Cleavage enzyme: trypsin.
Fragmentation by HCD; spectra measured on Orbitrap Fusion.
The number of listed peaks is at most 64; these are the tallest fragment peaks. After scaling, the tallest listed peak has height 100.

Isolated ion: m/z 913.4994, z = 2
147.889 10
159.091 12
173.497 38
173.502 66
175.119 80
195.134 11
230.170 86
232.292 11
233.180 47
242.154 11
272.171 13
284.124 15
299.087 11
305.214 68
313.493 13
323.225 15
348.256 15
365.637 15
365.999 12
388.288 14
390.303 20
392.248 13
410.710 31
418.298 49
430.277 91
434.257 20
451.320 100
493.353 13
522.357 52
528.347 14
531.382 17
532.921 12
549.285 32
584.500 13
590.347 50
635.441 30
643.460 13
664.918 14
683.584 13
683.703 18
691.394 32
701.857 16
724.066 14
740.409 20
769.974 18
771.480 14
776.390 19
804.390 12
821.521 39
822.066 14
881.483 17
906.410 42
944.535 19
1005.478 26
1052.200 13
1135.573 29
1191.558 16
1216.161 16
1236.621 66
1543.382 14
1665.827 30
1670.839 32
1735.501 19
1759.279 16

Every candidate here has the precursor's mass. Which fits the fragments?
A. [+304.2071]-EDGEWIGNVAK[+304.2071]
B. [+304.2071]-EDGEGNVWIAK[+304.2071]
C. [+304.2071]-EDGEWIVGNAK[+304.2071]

Answer: B, [+304.2071]-EDGEGNVWIAK[+304.2071]. The counts of b and y ions that match are 4 for A, 9 for B and 4 for C.

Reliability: confident
Identified fragments: y1 at 451.320, y2 at 522.357, y3 at 635.441, y4 at 821.521, b1 at 434.257, b2 at 549.285, b6 at 906.410, b7 at 1005.478, b8 at 1191.558, imm(W) at 159.091, whole tag at 305.214